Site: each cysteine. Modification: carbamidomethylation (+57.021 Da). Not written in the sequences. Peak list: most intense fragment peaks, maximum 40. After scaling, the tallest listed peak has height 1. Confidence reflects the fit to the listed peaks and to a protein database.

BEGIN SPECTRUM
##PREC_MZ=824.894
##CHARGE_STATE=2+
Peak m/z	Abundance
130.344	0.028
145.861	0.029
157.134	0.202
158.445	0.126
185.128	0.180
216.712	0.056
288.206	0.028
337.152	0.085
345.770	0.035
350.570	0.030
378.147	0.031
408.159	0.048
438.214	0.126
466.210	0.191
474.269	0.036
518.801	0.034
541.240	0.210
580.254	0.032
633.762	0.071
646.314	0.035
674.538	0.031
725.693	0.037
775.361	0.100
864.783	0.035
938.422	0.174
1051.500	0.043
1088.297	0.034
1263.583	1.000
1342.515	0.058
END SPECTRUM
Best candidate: ALSNPDLYEGDGELR 99%
Backbone bonds with an ion: 8 of 14; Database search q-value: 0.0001; Observed mass: 1647.773 Da; Residues whose order the peaks leave open: A1-L2, S3-N4, P5-D6, G10-D11, G12-E13, L14-R15
Peak annotations: 1263.583 -> y11; 157.134 -> a2; 185.128 -> b2; 938.422 -> y8; 775.361 -> y7; 1051.500 -> y9; 474.269 -> y4; 646.314 -> y6; 288.206 -> y2

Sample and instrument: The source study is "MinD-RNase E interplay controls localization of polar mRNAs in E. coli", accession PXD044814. The sample material stems from Escherichia coli. Experimental condition: strain: chi1488 (minicell-producing); material: minicells (cell poles); extract: anti-GFP pull-down of MS2-GFP-bound RNA, on-bead tryptic digest. Digestion was done with trypsin. Spectra were acquired on Q Exactive Plus. Where isotope peaks gave a fragment's charge, it was converted to its singly charged m/z.